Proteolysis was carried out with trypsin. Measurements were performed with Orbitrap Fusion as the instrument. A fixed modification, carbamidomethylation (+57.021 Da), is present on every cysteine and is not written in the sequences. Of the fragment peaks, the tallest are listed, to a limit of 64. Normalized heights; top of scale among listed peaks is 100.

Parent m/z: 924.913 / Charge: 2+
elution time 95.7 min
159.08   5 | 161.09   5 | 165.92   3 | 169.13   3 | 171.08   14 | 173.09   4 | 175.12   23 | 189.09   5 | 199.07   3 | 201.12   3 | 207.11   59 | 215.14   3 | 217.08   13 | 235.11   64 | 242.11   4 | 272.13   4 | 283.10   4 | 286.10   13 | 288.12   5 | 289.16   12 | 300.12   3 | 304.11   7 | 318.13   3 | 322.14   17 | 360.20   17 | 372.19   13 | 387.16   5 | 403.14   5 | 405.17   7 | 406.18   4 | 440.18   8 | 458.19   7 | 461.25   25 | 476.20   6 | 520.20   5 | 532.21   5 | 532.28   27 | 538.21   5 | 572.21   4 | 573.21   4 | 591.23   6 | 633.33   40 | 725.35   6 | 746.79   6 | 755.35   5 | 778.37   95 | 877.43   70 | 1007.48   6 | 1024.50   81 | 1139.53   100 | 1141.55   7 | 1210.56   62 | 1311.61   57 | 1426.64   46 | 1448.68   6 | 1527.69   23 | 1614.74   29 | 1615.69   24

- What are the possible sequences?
  YASTDTADFVETATSNR 99%

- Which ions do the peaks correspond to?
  {"y(10)": 1139.53, "y(7)": 778.37, "y(9)": 1024.50, "y(8)": 877.43, "b(2)": 235.11, "y(11)": 1210.56, "a(2)": 207.11, "y(12)": 1311.61, "y(13)": 1426.64, "y(1)": 175.12, "y(14)": 1527.69, "b(3)": 322.14, "internal ST-H2O": 171.08, "internal TD": 217.08, "internal STD-H2O": 286.10, "y(2)": 289.16, "internal STD": 304.11, "y(9)-NH3": 1007.48, "internal ST": 189.09, "b(5)-H2O": 520.20, "b(5)": 538.21, "y(14)-H2O++": 755.35, "internal DTA": 288.12, "internal AS": 159.08, "internal DTAD": 403.14, "internal ST-CO": 161.09, "y(2)-NH3": 272.13, "internal TA": 173.09, "internal TD-H2O": 199.07, "internal TDT": 318.13, "internal TDT-H2O": 300.12}

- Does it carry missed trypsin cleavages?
  It has none.